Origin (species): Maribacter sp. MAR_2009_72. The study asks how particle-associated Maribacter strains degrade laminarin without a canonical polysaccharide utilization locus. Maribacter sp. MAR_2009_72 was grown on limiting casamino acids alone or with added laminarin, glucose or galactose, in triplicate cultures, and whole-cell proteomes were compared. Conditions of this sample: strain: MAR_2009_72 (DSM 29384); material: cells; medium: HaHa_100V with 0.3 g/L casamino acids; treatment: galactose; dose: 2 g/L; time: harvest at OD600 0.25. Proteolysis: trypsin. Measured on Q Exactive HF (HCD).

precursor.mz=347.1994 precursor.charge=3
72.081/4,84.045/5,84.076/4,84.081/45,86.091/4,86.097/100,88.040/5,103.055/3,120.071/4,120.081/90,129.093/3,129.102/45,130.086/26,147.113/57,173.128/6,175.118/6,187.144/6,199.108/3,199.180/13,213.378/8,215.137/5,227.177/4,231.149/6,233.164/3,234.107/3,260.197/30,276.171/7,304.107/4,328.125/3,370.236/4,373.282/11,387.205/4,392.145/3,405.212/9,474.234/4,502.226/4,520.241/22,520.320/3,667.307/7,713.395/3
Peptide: KFEDFLIK
How sure: confident
Molecular formula: C51H78N10O13
Calculated monoisotopic mass: 1038.5750 Da
Mass error: +1.3 ppm
Explained intensity: 86%
Bonds covered: 6 of 7
What each peak is: immonium L/I at 86.10, immonium F at 120.08, y1 at 147.11, y1-H2O at 129.10, immonium K-NH3 at 84.08, y2 at 260.20, y1-NH3 at 130.09, b4 at 520.24, internal-LI-CO at 199.18, y3 at 373.28, b3 at 405.21, b2 at 276.17, b5 at 667.31, y3++ at 187.14, immonium D at 88.04, immonium E-H2O at 84.05, b4-H2O at 502.23, internal-LI at 227.18, b3-H2O at 387.21, internal-FED at 392.15